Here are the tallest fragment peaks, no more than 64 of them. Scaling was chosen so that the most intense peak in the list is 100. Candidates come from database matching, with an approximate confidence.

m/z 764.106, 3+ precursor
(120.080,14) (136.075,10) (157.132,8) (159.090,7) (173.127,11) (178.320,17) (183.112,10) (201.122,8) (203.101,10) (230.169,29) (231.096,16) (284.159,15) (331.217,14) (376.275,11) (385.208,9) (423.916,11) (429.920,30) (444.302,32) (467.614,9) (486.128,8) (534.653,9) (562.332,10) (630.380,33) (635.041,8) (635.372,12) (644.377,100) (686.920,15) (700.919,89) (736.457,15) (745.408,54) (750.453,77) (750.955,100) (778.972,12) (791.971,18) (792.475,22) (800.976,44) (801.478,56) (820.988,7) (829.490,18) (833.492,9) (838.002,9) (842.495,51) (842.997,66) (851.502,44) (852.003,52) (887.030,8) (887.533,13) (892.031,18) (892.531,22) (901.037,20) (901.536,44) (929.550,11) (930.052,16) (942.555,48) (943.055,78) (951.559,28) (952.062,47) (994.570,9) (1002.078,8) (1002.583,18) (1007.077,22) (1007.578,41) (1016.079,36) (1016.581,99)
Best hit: (+229.16)-TLWN(+0.98)GQK(+229.16)LVTTVTEIAG (almost certain, 99%)
Chemical formula: C98[13C]8H174N22[15N]2O31 | Calculated mass: 2289.2986 Da | Matched intensity: 73% | Cleavages seen: 12 of 16 | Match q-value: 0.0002 | Protein: Adenylyl cyclase-associated protein 1 (CAP1, Q01518) | Organism: Homo sapiens | Precursor neutral mass: 2289.296 Da | Residues the ladder does not order: G5-K7, I15-G17
Marked peaks: imm(W) (159.090), int. VT-CO (173.127), int. VT-H2O (183.112), int. VT (201.122), int. TT (203.101), whole tag (230.169), int. TE (231.096), b1 (331.217), b2 (444.302), b3 (630.380), b7-H2O^2 (635.372), b7^2 (644.377), b8^2 (700.919), b4 (745.408), b9^2 (750.453), b9^2+i (750.955), b10-H2O^2 (791.971), b10-H2O^2+i (792.475), b10^2 (800.976), b10^2+i (801.478), b11-H2O^2 (842.495), b11-H2O^2+i (842.997), b11^2 (851.502), b11^2+i (852.003), b12-H2O^2 (892.031), b12-H2O^2+i (892.531), b12^2 (901.037), b13-H2O^2 (942.555), b13-H2O^2+i (943.055), b13^2 (951.559), b13^2+i (952.062), b14-H2O^2 (1007.077), b14-H2O^2+i (1007.578), b14^2 (1016.079)

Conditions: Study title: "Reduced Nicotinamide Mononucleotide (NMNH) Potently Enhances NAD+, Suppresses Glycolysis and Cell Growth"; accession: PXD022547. Sampled organism(s): Homo sapiens. The sample: material: cultured cells. Peptides were produced with trypsin as the protease. Instrument: Orbitrap Fusion Lumos, HCD.